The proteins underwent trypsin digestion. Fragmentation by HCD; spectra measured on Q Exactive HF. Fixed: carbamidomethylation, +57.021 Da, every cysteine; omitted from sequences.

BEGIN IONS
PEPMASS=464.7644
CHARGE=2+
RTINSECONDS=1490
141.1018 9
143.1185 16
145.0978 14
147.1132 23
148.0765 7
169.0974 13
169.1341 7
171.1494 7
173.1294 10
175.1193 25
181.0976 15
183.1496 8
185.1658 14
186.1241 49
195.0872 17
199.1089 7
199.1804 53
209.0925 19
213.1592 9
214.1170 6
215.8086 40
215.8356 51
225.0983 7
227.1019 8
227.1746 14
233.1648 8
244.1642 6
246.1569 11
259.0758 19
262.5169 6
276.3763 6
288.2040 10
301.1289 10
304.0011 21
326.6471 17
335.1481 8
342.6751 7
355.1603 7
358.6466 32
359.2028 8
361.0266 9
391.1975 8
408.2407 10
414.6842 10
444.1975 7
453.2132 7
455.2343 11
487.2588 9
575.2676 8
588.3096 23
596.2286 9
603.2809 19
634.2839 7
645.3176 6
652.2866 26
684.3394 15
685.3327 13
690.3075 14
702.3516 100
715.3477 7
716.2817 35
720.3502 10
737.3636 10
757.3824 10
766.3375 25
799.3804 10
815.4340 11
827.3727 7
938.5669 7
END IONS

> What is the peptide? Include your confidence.
1. LLNTQSPR | high

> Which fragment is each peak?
{"y1 +R": 175.12, "y3 +SP": 359.20, "y4 +Q": 487.26, "y5 +T": 588.31, "y6 +N": 702.35, "y7 +L": 815.43, "b2 +LL": 227.17, "y6-H2O": 684.34, "y6-H2O^2": 342.68, "a2": 199.18}

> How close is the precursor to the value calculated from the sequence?
Against the calculated m/z of 464.7642, the error is +0.5 ppm.

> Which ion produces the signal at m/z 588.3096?
m/z 588.3096 is labelled y5, which refers to the last 5 residues (TQSPR), charge 1+.

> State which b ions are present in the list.
b2.